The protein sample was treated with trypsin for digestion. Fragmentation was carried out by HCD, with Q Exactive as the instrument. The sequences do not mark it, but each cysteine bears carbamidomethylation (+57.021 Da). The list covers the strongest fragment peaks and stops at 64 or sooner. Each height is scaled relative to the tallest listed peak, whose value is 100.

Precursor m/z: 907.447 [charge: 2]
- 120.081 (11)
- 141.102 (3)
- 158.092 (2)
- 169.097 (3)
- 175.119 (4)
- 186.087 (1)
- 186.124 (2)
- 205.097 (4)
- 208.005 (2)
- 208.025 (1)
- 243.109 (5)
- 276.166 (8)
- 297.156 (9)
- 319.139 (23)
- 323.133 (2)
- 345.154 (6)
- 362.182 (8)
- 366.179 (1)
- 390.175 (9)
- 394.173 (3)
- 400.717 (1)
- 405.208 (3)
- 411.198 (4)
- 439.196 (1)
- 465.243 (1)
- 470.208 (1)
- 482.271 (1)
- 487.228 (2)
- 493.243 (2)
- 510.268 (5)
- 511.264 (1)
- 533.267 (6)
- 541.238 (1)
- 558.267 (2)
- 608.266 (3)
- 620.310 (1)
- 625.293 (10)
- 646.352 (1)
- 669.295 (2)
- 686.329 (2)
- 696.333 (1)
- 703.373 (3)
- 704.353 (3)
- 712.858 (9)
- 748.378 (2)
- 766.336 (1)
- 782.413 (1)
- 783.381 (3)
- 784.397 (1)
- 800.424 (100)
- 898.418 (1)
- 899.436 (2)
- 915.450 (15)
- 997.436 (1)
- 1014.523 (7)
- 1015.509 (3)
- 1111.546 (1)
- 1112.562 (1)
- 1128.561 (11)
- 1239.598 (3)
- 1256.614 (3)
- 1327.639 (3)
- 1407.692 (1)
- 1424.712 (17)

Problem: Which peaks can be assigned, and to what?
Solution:
175.12: y1 +R
276.17: y2 +T
405.21: y3 +E
533.27: y4 +Q
646.35: y5 +L
703.37: y6 +G
800.42: y7 +P
915.45: y8 +D
1014.52: y9 +V
1128.56: y10 +N
1256.61: y11 +Q
1424.71: y13 +PA
712.86: y13^2+
748.38: y14^2+ +A
205.10: b2 +FG
319.14: b3 +N
390.18: b4 +A
487.23: b5 +P
558.27: b6 +A
686.33: b7 +Q
899.44: b9 +NV
158.09: y1-NH3
782.41: y7-H2O
898.42: y8-NH3
1239.60: y11-NH3
1407.69: y13-NH3
541.24: b6-NH3
669.30: b7-NH3
997.44: b10-NH3
362.18: a4
141.10: AP-CO internal
169.10: AP internal
186.09: NA internal
243.11: QN internal
297.16: PAQ internal
411.20: PAQN internal
510.27: PAQNV internal
625.29: PAQNVD internal
120.08: imm. F

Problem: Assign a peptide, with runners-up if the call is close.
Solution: FGNAPAQNVDPGLQETR
Posterior probability: 99%